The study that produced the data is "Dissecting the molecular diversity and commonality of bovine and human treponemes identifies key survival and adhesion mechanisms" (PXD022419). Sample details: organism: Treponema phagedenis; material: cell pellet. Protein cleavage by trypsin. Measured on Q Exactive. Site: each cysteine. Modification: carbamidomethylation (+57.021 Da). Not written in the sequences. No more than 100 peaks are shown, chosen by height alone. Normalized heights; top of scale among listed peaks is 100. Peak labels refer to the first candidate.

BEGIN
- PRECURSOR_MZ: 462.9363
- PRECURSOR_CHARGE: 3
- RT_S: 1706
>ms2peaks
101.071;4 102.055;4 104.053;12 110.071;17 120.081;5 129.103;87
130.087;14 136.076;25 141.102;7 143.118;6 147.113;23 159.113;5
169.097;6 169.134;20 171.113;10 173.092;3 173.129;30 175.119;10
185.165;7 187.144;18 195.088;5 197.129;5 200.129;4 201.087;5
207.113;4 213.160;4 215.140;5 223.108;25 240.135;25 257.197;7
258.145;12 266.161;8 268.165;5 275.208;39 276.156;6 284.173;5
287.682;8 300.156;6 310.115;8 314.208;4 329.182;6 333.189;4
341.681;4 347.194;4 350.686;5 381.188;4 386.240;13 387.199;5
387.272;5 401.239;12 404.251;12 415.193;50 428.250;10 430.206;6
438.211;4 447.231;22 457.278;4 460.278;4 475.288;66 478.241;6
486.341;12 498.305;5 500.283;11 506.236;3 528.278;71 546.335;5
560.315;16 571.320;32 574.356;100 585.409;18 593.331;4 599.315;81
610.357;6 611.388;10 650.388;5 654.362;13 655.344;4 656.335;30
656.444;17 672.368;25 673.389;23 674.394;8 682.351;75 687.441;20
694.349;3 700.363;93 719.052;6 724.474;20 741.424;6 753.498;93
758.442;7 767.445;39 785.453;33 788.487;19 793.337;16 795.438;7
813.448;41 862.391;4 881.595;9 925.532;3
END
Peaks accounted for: 102.055 immonium E, 129.103 y1-H2O, 130.087 y1-NH3, 143.118 VA-CO internal, 147.113 y1, 171.113 VA internal, 173.092 AT internal, 185.165 IV-CO internal, 187.144 TI-CO internal, 197.129 TI-H2O internal, 201.087 AE internal, 213.160 IV internal, 215.140 TI internal, 240.135 EK-H2O internal, 257.197 y2-H2O, 258.145 EK internal, 275.208 y2, 287.682 y5(2+), 300.156 VAE internal, 314.208 TIV internal, 329.182 AEK internal, 341.681 b6-H2O(2+), 350.686 b6(2+), 386.240 y3-H2O, 387.199 a3, 404.251 y3, 415.193 b3, 428.250 VAEK internal, 457.278 y4-H2O, 475.288 y4, 500.283 a4, 528.278 b4, 571.320 a5, 574.356 y5, 599.315 b5, 672.368 a6, 682.351 b6-H2O, 687.441 y6, 700.363 b6, 785.453 a7, 788.487 y7, 795.438 b7-H2O, 813.448 b7
Rank 1: REELATIVAEKK
Confidence: very high, 99%
PTMs: none
Error: -0.5 ppm
Intensity explained: 62%
Backbone bonds with an ion: 9 of 11
Order not shown by the fragments: R1-E3